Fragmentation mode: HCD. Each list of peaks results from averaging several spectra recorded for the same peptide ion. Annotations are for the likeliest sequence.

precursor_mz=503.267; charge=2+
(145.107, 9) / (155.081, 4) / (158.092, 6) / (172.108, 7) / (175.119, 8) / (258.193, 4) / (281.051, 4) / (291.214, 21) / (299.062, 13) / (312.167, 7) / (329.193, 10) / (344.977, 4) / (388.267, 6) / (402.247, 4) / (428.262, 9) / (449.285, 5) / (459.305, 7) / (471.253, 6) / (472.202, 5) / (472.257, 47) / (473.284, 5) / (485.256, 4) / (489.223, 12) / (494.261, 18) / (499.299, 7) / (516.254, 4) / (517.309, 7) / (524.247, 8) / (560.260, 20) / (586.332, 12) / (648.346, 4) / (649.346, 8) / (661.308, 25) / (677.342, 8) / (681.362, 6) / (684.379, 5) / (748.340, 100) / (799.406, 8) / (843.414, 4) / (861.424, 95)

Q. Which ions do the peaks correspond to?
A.
748.34	y7
661.31	y6
560.26	y5
494.26	precursor-H2O^2+
489.22	y4
329.19	y3
145.11	whole tag
428.26	b3-H2O
677.34	b5
175.12	y1
649.35	a5
517.31	b4
312.17	y3-NH3
499.30	b4-H2O
158.09	y1-NH3
472.20	y4-NH3
155.08	PG internal
258.19	b1

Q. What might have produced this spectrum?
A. [iTRAQ4plex]-LSTAC[Carbamidomethyl]PGR (99%)

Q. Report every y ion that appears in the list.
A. y1, y3, y4, y5, y6 and y7.

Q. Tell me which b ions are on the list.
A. b1, b4 and b5.

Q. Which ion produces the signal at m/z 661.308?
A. Identity of m/z 661.308: y6 - the last 6 residues (TACPGR), charge 1+.